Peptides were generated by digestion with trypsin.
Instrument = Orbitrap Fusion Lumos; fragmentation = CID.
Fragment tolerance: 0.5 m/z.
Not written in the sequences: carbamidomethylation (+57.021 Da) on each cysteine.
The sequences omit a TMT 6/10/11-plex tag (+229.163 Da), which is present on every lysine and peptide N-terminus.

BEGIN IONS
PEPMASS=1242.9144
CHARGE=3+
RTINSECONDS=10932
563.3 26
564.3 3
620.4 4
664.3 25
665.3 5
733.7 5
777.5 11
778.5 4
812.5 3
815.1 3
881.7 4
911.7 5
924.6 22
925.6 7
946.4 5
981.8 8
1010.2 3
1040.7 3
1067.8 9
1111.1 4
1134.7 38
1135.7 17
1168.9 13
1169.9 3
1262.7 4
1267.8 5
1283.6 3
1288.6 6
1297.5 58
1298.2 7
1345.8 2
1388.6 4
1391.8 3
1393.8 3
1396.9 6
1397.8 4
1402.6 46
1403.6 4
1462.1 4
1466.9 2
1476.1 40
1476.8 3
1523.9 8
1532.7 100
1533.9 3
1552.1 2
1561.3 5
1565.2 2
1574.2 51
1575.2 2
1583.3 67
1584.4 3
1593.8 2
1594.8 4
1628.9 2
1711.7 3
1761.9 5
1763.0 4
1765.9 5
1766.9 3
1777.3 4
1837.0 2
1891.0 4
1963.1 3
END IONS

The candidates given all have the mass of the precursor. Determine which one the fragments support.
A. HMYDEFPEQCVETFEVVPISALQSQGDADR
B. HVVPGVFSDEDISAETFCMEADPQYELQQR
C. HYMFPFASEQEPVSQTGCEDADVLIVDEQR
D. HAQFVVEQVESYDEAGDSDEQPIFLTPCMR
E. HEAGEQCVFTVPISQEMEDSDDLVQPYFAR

(D)
Totals of matched b and y ions: 5 for A, 2 for B, 4 for C, 30 for D and 7 for E.

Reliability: 0.99
Identified fragments:
y_4: 563.3
y_4 13C: 564.3
y_5: 664.3
y_5 13C: 665.3
y_6: 777.5
y_6 13C: 778.5
b_5: 812.5
b_6: 911.7
y_7: 924.6
y_7 13C: 925.6
b_15++: 981.8
b_16++: 1010.2
b_7: 1040.7
b_17++: 1067.8
b_18++: 1111.1
y_9: 1134.7
y_9 13C: 1135.7
b_19++: 1168.9
y_10: 1262.7
b_9: 1267.8
b_21++: 1297.5
b_22++: 1345.8
y_11: 1391.8
b_10: 1396.9
b_10 13C: 1397.8
b_23++: 1402.6
b_24++: 1476.1
b_26-H2O++ or b_26-NH3++: 1574.2
y_13: 1593.8
b_12-H2O: 1628.9
b_13: 1761.9
b_13 13C: 1763.0
y_15: 1765.9
y_15 13C: 1766.9
y_16: 1837.0
b_14: 1891.0